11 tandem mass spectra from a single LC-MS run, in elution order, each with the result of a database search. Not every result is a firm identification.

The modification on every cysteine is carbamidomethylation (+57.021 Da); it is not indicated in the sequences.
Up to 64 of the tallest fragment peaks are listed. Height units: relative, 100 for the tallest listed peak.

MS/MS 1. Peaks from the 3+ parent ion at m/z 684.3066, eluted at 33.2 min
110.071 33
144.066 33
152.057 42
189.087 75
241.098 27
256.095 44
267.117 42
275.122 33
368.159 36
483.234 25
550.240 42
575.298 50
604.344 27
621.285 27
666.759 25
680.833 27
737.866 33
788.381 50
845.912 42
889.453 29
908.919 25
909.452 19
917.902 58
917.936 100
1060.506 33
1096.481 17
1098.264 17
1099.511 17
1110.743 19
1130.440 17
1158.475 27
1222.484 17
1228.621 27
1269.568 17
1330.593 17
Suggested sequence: DTGSDTNN(deam)GKENEIEEAVK [0.80]
Fragment ions:
mz,ion
575.298,y5
1060.506,y9
680.833,y12(2+)
737.866,y13(2+)
788.381,y14(2+)
845.912,y15(2+)
917.902,y17(2+)
1228.621,y11-NH3
908.919,y17-H2O(2+)
256.095,b3-H2O
189.087,a2

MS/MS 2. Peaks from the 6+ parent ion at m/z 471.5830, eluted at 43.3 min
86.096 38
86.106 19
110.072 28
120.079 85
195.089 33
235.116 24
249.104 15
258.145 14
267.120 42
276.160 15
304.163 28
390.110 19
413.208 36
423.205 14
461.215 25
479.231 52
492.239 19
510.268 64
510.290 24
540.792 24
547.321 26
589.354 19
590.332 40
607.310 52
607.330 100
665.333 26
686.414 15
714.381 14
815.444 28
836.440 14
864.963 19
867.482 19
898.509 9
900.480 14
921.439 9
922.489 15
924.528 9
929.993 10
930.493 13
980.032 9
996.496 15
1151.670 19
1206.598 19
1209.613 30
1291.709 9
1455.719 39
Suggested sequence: NN(deam)GHLIEGDRPNRGEVVVFIPPHEK [0.60]; N(deam)NGHLIEGDRPNRGEVVVFIPPHEK [0.10]; NNGHLIEGDRPN(deam)RGEVVVFIPPHEK [0.10]
The site of the modification is ambiguous.
Fragment ions under the best match:
mz,ion
276.160,y2
413.208,y3
510.268,y4
607.310,y5
304.163,y5(2+)
867.482,y7
492.239,b13(3+)
929.993,b17(2+)
1206.598,b22(2+)
258.145,y2-H2O
921.439,b17-NH3(2+)
423.205,internal N(deam)GHL
461.215,internal PPHE
86.096,immonium L/I
110.072,immonium H
120.079,immonium F
930.493,b17(2+) M+1

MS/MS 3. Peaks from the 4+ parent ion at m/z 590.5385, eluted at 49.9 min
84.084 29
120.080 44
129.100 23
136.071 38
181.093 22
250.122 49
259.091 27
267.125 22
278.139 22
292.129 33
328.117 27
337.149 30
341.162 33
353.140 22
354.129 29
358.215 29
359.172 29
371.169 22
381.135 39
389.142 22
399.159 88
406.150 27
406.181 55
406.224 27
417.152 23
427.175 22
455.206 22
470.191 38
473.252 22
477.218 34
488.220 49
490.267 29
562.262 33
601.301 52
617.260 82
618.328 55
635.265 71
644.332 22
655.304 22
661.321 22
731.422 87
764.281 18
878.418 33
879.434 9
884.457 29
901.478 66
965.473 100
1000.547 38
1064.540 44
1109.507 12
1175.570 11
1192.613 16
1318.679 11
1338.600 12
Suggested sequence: EESAAFVGVNYQVSM(ox)IQNQTK [0.99]
Fragment ions:
mz,ion
490.267,y4
618.328,y5
731.422,y6
878.418,y7
965.473,y8
1064.540,y9
1192.613,y10
259.091,b2
417.152,b4
635.265,b6
129.100,y1-H2O
358.215,y3-H2O
473.252,y4-NH3
601.301,y5-NH3
901.478,y8-CH4SO
1000.547,y9-CH4SO
1175.570,y10-NH3
1338.600,y11-NH3
328.117,b3-H2O
399.159,b4-H2O
470.191,b5-H2O
617.260,b6-H2O
292.129,internal YQ
371.169,internal QNQ
120.080,immonium F
879.434,y7 M+1

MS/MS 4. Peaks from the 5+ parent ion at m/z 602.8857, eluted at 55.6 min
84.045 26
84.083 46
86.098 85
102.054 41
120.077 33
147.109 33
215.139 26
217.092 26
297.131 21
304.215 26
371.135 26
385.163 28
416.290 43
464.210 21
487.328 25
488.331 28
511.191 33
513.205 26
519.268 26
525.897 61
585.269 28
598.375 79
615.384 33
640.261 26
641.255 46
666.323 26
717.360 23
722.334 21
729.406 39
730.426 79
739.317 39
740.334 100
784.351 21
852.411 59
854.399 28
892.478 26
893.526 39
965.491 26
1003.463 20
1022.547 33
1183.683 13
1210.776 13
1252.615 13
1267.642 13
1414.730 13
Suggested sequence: ENHMQVLLEGN(deam)TDEFGSSEYNQALGVK [0.45]; ENHMQVLLEGNTDEFGSSEYNQALGVK via the M+1 peak [0.40]
A deamidated peptide is hard to tell from a heavier isotope of the unmodified one.
Fragment ions under the best match:
mz,ion
147.109,y1
416.290,y4
487.328,y5
615.384,y6
729.406,y7
892.478,y8
1252.615,y12
640.261,b5
739.317,b6
852.411,b7
965.491,b8
598.375,y6-NH3
102.054,a1
84.045,immonium E-H2O
84.083,immonium K-NH3
86.098,immonium L/I

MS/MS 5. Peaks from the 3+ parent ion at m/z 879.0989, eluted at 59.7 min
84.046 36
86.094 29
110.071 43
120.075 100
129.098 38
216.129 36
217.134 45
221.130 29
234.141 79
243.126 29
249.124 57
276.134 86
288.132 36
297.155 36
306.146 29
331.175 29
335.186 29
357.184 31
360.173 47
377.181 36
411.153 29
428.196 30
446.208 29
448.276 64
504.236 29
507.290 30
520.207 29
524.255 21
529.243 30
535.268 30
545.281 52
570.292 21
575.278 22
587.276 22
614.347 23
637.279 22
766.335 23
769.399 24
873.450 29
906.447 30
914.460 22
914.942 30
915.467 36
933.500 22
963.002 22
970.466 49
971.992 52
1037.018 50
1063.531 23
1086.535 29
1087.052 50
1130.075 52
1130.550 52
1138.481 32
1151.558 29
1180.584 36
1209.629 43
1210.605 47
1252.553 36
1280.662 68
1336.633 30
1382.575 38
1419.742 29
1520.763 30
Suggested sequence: unidentified

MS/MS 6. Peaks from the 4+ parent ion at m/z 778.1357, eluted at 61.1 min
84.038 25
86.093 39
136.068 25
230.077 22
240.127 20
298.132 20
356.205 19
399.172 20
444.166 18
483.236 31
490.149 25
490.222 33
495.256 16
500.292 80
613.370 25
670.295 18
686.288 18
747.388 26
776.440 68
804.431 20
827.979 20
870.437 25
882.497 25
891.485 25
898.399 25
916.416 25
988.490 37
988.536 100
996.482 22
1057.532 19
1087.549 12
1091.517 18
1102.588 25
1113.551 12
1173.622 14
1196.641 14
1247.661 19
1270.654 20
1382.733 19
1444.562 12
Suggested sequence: GGN(deam)YNPVVNPFAYNSNEPANPDYIPEVR via the M+1 peak [0.50]; GGNYNPVVNPFAYNSNEPANPDYIPEVR via the M+2 peak [0.15]; GGNYN(deam)PVVNPFAYNSNEPANPDYIPEVR via the M+1 peak [0.10]; GGNYNPVVN(deam)PFAYNSNEPANPDYIPEVR via the M+1 peak [0.05]
A deamidated peptide is hard to tell from a heavier isotope of the unmodified one.
Fragment ions under the best match:
mz,ion
500.292,y4
613.370,y5
776.440,y6
891.485,y7
988.490,y8
1102.588,y9
1173.622,y10
1270.654,y11
230.077,b3
916.416,b9
490.149,b5-NH3
686.288,b7-NH3
898.399,b9-H2O
996.482,b10-NH3

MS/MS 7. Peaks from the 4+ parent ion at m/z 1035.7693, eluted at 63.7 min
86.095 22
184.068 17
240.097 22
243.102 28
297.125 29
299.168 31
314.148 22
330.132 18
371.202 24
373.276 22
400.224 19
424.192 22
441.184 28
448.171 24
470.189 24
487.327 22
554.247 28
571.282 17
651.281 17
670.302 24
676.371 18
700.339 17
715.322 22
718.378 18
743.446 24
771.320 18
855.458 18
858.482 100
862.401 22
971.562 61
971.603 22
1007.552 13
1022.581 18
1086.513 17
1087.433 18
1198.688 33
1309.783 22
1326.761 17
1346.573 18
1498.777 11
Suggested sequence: NGASGTSDATGQNGQTYSQSAIQYLQGQQNILN(deam)NAANLLK [0.85]
Fragment ions:
mz,ion
373.276,y3
487.327,y4
743.446,y7
858.482,y8
971.562,y9
1198.688,y11
1326.761,y12
1022.581,y18(2+)
243.102,b3
330.132,b4
1346.573,b15
470.189,b6-H2O
299.168,internal LQG
314.148,internal QGQ
400.224,internal QSAI
86.095,immonium L/I

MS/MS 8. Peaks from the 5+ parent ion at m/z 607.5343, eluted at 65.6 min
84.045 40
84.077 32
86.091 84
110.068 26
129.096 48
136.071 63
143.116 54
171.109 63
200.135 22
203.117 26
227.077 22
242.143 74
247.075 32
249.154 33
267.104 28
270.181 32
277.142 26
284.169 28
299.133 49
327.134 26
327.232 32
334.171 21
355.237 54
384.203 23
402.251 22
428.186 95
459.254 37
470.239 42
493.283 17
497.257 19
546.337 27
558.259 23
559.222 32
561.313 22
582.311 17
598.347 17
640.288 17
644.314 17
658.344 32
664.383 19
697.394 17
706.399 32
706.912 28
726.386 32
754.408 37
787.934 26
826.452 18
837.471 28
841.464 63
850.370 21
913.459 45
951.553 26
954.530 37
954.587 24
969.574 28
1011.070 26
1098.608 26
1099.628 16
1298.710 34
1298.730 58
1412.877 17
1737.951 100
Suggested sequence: AVAIPSQDMVLGLYYLSLEKSGVKGEHK via the M+1 peak [0.98]
Fragment ions:
mz,ion
284.169,y2
470.239,y4
598.347,y5
697.394,y6
754.408,y7
841.464,y8
969.574,y9
1098.608,y10
1298.710,y12
706.399,y13(2+)
787.934,y14(2+)
1737.951,y15
954.530,y17(2+)
1011.070,y18(2+)
171.109,b2
242.143,b3
355.237,b4
913.459,b9
951.553,y9-H2O
143.116,a2
270.181,internal VLG
428.186,internal PSQD
559.222,internal PSQDM
84.045,immonium E-H2O
706.912,y13(2+) M+1
1099.628,y10 M+1

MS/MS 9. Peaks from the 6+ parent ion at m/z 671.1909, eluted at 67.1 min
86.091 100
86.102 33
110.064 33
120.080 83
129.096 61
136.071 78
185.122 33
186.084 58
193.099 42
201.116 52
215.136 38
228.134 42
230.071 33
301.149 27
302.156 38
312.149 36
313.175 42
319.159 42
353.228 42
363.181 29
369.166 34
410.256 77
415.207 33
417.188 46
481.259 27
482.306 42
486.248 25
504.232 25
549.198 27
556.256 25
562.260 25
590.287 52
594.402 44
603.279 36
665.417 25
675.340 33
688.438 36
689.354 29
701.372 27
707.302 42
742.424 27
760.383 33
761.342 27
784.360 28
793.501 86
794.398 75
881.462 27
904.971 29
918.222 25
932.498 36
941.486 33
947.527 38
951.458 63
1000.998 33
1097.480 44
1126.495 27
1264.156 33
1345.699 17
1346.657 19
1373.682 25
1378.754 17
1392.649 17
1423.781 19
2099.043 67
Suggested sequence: AIKAPLAQIAINAGYDGGVVVNEVEKHEGHFGFNASNGK [0.55]
Fragment ions:
mz,ion
590.287,y6
794.398,y8
941.486,y9
1000.998,y18(2+)
1264.156,y24(2+)
185.122,b2
594.402,b6
665.417,b7
793.501,b8
301.149,y3-NH3
120.080,immonium F

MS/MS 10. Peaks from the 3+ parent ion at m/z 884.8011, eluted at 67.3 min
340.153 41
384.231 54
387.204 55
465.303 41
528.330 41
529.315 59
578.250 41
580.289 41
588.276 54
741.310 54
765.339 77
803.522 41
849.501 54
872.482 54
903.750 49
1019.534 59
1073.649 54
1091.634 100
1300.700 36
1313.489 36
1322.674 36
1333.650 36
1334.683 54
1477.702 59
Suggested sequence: KAELSSQQFQGEVQELAIEEFLK via the M+1 peak [0.80]; KAELSSQQFQGEVQ(deam)ELAIEEFLK [0.05]
A deamidated peptide is hard to tell from a heavier isotope of the unmodified one.
Fragment ions under the best match:
mz,ion
849.501,y7
1091.634,y9
529.315,b5
872.482,b8
1019.534,b9
1333.650,b12
1073.649,y9-H2O

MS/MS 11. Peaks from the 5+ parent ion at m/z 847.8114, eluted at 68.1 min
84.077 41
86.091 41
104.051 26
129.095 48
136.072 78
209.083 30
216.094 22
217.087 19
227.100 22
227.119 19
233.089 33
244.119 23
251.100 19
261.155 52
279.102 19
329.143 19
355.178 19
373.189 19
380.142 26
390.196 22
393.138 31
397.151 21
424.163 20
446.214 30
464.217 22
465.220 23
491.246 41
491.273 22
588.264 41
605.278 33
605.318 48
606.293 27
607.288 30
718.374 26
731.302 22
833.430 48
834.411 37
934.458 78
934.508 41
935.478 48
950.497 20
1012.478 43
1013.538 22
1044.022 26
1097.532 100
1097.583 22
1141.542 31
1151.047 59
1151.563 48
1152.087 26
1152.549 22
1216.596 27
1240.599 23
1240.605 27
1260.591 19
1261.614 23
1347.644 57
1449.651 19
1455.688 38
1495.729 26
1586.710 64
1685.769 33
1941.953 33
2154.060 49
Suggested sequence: YDGGVPEKKFAYSHYDEVSQMVIAATSYYTDINTENK via the M+1 peak [0.90]
Fragment ions:
mz,ion
261.155,y2
390.196,y3
491.246,y4
605.278,y5
718.374,y6
833.430,y7
934.458,y8
1097.532,y9
1260.591,y10
1347.644,y11
279.102,b2
393.138,b4
1151.047,b20(2+)
1216.596,b21(2+)
373.189,y3-NH3
588.264,y5-NH3
1685.769,y15-H2O
136.072,a1
251.100,a2
446.214,internal VSQM
104.051,immonium M
1151.563,b20(2+) M+1
1261.614,y10 M+1

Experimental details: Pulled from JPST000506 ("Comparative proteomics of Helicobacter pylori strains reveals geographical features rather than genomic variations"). The sample: organism: Helicobacter pylori. Proteolysis: trypsin.